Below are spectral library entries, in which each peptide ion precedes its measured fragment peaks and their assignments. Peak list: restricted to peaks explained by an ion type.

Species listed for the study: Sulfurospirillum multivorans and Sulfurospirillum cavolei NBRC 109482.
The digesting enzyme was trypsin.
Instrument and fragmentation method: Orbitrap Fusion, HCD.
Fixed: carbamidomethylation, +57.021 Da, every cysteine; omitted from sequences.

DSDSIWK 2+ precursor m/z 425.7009
BEGIN PEAKS
129.102 (69) = y1-H2O
130.086 (45) = y1-NH3
147.113 (84) = y1
159.092 (54) = Imm-W
173.128 (9) = internal-SI-CO
175.071 (100) = a2
185.056 (28) = b2-H2O
201.123 (17) = internal-SI
203.066 (39) = b2
290.098 (6) = a3
298.140 (15) = internal-DSI-H2O
300.083 (13) = b3-H2O
315.182 (8) = y2-H2O
316.150 (8) = internal-DSI
316.166 (17) = y2-NH3
333.192 (99) = y2
387.115 (11) = b4-H2O
446.276 (13) = y3
533.309 (44) = y4
630.325 (7) = y5-H2O
648.336 (52) = y5
735.368 (12) = y6
END PEAKS
Probability: 0.99

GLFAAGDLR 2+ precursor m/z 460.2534
BEGIN PEAKS
120.081 (31) = Imm-F
143.082 (1) = internal-AA
143.118 (49) = a2
158.092 (2) = y1-NH3
171.113 (17) = b2
175.119 (11) = y1
191.118 (25) = internal-FA-CO
200.103 (1) = internal-AAG
219.113 (19) = internal-FA
229.118 (1) = internal-DL
244.093 (2) = internal-AGD
271.176 (4) = y2-NH3
288.203 (100) = y2
290.150 (2) = internal-FAA
315.130 (2) = internal-AAGD
318.181 (18) = b3
347.171 (1) = internal-FAAG
361.223 (3) = a4
386.203 (1) = y3-NH3
389.218 (3) = b4
403.230 (3) = y3
443.225 (2) = y4-NH3
451.248 (2) = prec-H2O²⁺
514.262 (2) = y5-NH3
531.289 (78) = y5
585.299 (2) = y6-NH3
602.326 (78) = y6
614.294 (2) = b7-H2O
732.367 (1) = y7-NH3
749.395 (48) = y7
END PEAKS
Probability: 0.99

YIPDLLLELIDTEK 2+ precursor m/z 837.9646
BEGIN PEAKS
129.102 (20) = y1-H2O
130.086 (5) = y1-NH3
136.076 (60) = Imm-Y
147.113 (13) = y1
185.092 (11) = internal-PD-CO
201.123 (9) = internal-DL-CO
213.087 (59) = internal-PD
227.175 (7) = internal-LL
229.118 (8) = internal-DL
249.160 (100) = a2
277.154 (18) = b2
326.171 (77) = internal-IPD
377.203 (14) = y3
439.255 (35) = internal-IPDL
469.302 (5) = internal-LLLE
492.230 (24) = y4
552.340 (15) = internal-PDLLL
602.318 (6) = b5
605.315 (21) = y5
681.383 (16) = internal-PDLLLE
699.891 (38) = y12²⁺
718.399 (28) = y6
829.431 (9) = y7-H2O
847.442 (51) = y7
960.526 (85) = y8
1073.609 (41) = y9
1186.694 (23) = y10
1301.721 (18) = y11
1398.774 (72) = y12
END PEAKS
Probability: 0.99